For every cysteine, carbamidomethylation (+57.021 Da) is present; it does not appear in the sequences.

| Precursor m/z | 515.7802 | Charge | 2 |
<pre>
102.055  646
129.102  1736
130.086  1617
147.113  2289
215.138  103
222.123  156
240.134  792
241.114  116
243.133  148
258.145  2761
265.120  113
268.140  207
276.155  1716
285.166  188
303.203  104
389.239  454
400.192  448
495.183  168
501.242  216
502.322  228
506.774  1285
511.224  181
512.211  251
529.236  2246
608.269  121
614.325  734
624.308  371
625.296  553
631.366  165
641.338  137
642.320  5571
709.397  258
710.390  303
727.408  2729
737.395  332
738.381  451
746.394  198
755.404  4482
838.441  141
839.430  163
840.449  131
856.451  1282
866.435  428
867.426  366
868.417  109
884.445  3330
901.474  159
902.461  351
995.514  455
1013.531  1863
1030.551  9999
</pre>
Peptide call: QRDELIEK
Confidence: near certain
Other possibilities: -
Modified residues: none
Molecular formula: C43H75N13O16
Explained intensity: 90%
Bonds covered: 6 of 7
Identified fragments:
1030.551,p
642.320,b5
755.404,b6
884.445,b7
258.145,y2-H2O
727.408,a6
147.113,y1
529.236,b4
129.102,y1-H2O
276.155,y2
130.086,y1-NH3
506.774,p-H2O^2
856.451,a7
614.325,a5
102.055,imm(E)
625.296,b5-NH3
389.239,y3
738.381,b6-NH3
400.192,b3
866.435,b7-H2O
624.308,b5-H2O
867.426,b7-NH3
737.395,b6-H2O
512.211,b4-NH3
502.322,y4
501.242,a4
268.140,b2-NH3
746.394,y6
285.166,b2
511.224,b4-H2O
631.366,y5
243.133,internal EL
265.120,b4^2
215.138,internal EL-CO

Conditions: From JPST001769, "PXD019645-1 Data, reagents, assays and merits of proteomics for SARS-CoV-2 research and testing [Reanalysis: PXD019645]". Cell line proteomes, likely fractionated for deep coverage and in part stable isotope labelled; LC-MS/MS on Orbitrap Fusion Lumos; reprocessed with MaxQuant. Proteolysis: trypsin. Instrument used: Orbitrap Fusion Lumos.